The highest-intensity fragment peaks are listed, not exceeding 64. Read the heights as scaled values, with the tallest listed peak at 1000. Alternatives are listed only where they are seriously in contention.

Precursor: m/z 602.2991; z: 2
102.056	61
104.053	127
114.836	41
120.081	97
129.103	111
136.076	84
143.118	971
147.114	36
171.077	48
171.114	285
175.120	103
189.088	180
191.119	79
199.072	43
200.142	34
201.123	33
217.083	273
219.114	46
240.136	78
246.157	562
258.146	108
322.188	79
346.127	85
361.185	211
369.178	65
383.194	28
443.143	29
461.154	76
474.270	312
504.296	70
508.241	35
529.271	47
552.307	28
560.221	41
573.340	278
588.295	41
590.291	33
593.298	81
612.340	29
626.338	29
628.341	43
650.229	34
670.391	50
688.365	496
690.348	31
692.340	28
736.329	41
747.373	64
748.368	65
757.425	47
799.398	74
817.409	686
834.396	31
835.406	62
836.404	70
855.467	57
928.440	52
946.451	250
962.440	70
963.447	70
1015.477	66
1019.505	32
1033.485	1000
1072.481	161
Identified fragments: [(102.056, "E immonium"), (143.118, "a2"), (171.114, "b2"), (175.120, "y1"), (189.088, "SE-CO internal"), (199.072, "SE-H2O internal"), (201.123, "IS internal"), (217.083, "SE internal"), (240.136, "b3-H2O"), (246.157, "y2"), (258.146, "b3"), (346.127, "SEE internal"), (361.185, "y3"), (369.178, "b4-H2O"), (461.154, "SEED internal"), (474.270, "y4"), (508.241, "y9-H2O^2+"), (573.340, "y5"), (593.298, "p-H2O^2+"), (688.365, "y6"), (799.398, "y7-H2O"), (817.409, "y7"), (928.440, "y8-H2O"), (946.451, "y8"), (1015.477, "y9-H2O"), (1033.485, "y9")]
Peptide call: GISEEDVIDAR
Assignment confidence: very strong, 99%
Modifications: none | Monoisotopic mass: 1202.5779 Da | Precursor error: +4.8 ppm | Cleavages seen: 9 of 10 | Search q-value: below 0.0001 | Protein's organism: Methanococcus maripaludis | Neutral mass: 1202.584 Da

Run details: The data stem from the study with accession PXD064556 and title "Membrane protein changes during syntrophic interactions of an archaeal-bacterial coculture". Organisms in this study: Nitratidesulfovibrio vulgaris str. Hildenborough and Methanococcus maripaludis S2. Proteins were cut into peptides with trypsin. Precursors were fragmented using HCD; instrument: Orbitrap Exploris 480.